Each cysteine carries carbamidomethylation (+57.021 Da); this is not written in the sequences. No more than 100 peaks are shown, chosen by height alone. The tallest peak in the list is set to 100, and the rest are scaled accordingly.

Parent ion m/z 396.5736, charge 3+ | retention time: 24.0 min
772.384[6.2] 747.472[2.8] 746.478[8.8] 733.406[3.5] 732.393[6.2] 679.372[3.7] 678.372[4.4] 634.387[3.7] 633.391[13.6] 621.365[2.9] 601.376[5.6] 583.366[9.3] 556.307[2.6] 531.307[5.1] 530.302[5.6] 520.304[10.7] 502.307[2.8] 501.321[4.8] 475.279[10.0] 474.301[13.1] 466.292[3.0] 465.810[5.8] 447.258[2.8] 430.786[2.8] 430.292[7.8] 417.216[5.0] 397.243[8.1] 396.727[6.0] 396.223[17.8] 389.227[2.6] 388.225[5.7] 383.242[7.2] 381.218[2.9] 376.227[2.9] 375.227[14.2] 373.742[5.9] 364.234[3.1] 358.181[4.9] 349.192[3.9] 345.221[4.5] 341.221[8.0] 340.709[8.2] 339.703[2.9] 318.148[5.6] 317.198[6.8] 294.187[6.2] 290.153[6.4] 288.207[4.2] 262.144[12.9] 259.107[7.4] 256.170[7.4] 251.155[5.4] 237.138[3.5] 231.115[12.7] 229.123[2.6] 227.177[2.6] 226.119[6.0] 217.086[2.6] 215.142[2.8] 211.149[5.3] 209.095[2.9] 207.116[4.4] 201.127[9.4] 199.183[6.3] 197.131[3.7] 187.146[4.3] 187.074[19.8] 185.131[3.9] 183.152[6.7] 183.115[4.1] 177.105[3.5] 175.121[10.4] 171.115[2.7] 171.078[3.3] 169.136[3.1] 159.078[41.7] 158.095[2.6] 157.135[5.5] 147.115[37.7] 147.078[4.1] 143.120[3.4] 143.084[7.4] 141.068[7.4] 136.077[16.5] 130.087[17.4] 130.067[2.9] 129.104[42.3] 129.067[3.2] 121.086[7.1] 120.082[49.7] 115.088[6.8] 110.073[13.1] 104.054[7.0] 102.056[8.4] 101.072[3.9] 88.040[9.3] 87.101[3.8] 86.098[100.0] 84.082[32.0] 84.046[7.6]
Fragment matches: 147.115 -> y1, 383.242 -> y3, 520.304 -> y4, 633.391 -> y5, 317.198 -> y5²⁺, 746.478 -> y6, 373.742 -> y6²⁺, 465.810 -> y8²⁺, 501.321 -> y9²⁺, 187.074 -> b2, 129.104 -> y1-H2O, 130.087 -> y1-NH3, 88.040 -> a1, 159.078 -> a2, 256.170 -> int AAL, 84.082 -> Imm-K-NH3, 86.098 -> Imm-L/I, 110.073 -> Imm-H, 87.101 -> Imm-L/I 13C
Sequence: DAAALIIHHVK
Match confidence: 99%
Mods: none; Chemical formula: C54H90N16O14; Error: +14.1 ppm; Explained intensity: 44%; Bonds covered: 7 of 10; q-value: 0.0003; Precursor neutral mass: 1186.699 Da

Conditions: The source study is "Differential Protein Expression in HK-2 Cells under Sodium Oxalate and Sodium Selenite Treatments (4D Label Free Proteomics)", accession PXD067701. The sample under study is from Homo sapiens. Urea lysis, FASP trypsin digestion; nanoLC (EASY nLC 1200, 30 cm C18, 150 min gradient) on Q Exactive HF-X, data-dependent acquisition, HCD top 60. Conditions of this sample: strain: HK-2; material: cells; treatment: sodium oxalate. Protease for the digest: trypsin. Precursors were fragmented using HCD.